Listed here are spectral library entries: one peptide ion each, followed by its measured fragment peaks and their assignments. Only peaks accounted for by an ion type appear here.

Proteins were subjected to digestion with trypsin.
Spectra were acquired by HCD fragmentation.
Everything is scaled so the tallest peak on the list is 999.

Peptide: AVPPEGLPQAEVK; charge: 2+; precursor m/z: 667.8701
BEGIN PEAKS
129.102/89 (y1-H2O+)
130.086/30 (y1-NH3+)
143.118/66 (a2+)
147.113/76 (y1+)
171.112/46 (b2+)
227.102/26 (internal-PE)
246.180/66 (y2+)
494.260/39 (b5+)
534.290/169 (y10++)
582.815/999 (y11++)
671.371/90 (y6+)
841.471/44 (y8+)
970.522/38 (y9+)
1067.573/84 (y10+)
END PEAKS
ID confidence: 99%

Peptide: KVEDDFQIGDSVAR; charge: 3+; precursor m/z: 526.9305
BEGIN PEAKS
120.081/572 (imm(F))
175.119/199 (y1+)
246.155/76 (y2+)
345.224/83 (y3+)
432.255/298 (y4+)
547.284/172 (y5+)
587.267/456 (b5+)
604.305/999 (y6+)
717.389/443 (y7+)
734.336/253 (b6+)
845.375/64 (b7-NH3+)
862.392/314 (b7+)
END PEAKS
ID confidence: 99%

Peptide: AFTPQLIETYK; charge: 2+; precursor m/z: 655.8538
BEGIN PEAKS
120.081/949 (imm(F))
129.102/999 (y1-H2O+)
130.087/173 (y1-NH3+)
136.076/661 (imm(Y))
147.113/407 (y1+)
191.118/484 (a2+)
219.113/505 (b2+)
226.119/245 (internal-PQ)
320.161/141 (b3+)
496.278/539 (y8++)
537.798/193 (y9-H2O++)
540.268/149 (y4+)
653.351/170 (y5+)
766.439/313 (y6+)
894.499/165 (y7+)
991.547/704 (y8+)
1092.594/150 (y9+)
END PEAKS
ID confidence: 99%

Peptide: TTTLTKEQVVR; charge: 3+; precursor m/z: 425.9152
BEGIN PEAKS
175.107/603 (a2+)
175.119/792 (y1+)
203.102/496 (b2+)
430.253/847 (y7++)
486.797/451 (y8++)
528.313/371 (y9-H2O++)
537.322/812 (y9++)
630.358/952 (y5+)
758.453/401 (y6+)
859.499/999 (y7+)
END PEAKS
ID confidence: 99%

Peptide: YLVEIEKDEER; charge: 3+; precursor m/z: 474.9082
BEGIN PEAKS
136.075/999 (imm(Y))
175.118/122 (y1+)
185.165/132 (internal-LV-CO)
201.123/191 (internal-VE-CO)
213.159/83 (internal-LV)
215.138/111 (internal-EI-CO)
229.118/209 (internal-VE)
243.133/64 (internal-EI)
249.159/503 (a2+)
277.153/122 (b2+)
304.161/118 (y2+)
342.201/58 (internal-LVE)
433.204/73 (y3+)
459.729/151 (y7++)
515.246/162 (y8-H2O++)
524.249/171 (y8++)
548.231/171 (y4+)
565.271/192 (y9-NH3++)
573.785/293 (y9++)
630.325/115 (y10++)
676.324/181 (y5+)
805.366/245 (y6+)
918.452/212 (y7+)
1047.495/110 (y8+)
END PEAKS
ID confidence: 99%

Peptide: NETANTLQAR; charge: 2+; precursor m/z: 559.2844
BEGIN PEAKS
175.120/162 (y1+)
216.098/517 (a2+)
226.081/272 (b2-H2O+)
244.093/325 (b2+)
246.156/131 (y2+)
327.129/129 (b3-H2O+)
345.140/141 (b3+)
374.214/127 (y3+)
487.297/218 (y4+)
502.268/180 (y9++)
588.349/217 (y5+)
702.386/439 (y6+)
773.428/679 (y7+)
874.473/999 (y8+)
END PEAKS
ID confidence: 99%